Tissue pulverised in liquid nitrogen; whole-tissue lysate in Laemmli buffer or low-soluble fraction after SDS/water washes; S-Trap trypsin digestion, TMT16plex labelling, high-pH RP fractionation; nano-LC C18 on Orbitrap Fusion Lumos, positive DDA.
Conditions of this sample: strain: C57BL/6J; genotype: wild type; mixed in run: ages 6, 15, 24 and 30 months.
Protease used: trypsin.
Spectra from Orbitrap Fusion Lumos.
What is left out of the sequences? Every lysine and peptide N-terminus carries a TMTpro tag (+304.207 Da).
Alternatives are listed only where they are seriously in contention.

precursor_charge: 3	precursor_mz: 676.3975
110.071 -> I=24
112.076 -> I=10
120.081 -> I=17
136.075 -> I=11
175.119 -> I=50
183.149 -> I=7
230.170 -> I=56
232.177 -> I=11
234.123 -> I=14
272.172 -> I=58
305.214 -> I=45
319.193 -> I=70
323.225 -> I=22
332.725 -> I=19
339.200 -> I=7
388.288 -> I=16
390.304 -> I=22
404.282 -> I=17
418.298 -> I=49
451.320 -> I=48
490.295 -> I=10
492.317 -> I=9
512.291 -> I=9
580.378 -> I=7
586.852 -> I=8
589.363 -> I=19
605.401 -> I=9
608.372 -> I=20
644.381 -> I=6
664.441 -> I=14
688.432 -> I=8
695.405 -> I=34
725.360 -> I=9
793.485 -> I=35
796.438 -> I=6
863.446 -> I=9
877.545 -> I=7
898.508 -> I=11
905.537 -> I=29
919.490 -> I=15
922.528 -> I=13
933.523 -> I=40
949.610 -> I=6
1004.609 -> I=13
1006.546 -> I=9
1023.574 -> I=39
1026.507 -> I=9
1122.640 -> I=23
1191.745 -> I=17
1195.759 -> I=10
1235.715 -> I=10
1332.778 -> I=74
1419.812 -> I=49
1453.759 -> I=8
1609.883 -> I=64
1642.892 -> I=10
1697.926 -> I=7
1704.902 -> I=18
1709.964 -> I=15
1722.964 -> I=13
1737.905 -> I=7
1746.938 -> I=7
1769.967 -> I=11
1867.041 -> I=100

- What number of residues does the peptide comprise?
  Residue count: 12.

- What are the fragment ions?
  * 1332.78 = y9
* 1609.88 = y11
* 175.12 = y1
* 1419.81 = y10
* 418.30 = b1
* 305.21 = intact tag
* 1023.57 = y6
* 793.49 = y4
* 695.41 = b3
* 905.54 = b5
* 1122.64 = y7
* 390.30 = a1
* 608.37 = b2
* 332.73 = y3 2+
* 664.44 = y3
* 1004.61 = b6
* 922.53 = y5
* 1235.72 = y8
* 1006.55 = y6-NH3
* 512.29 = y6 2+
* 877.55 = a5
* 580.38 = a2
* 796.44 = y11-H2O 2+

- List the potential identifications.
  IW[Trp->Kynurenin]SPLVTEEGKR
How sure: 90%
Next best: none in contention

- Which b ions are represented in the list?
  b1, b2, b3, b5 and b6.

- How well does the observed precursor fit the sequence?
  Taking 676.3976 as the calculated m/z, the error equals -0.1 ppm.

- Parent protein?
  PDZ and LIM domain protein 1 (Pdlim1, O70400), residues 88 to 99.

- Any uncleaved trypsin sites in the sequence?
  The enzyme failed to cut after K11, giving a count of 1.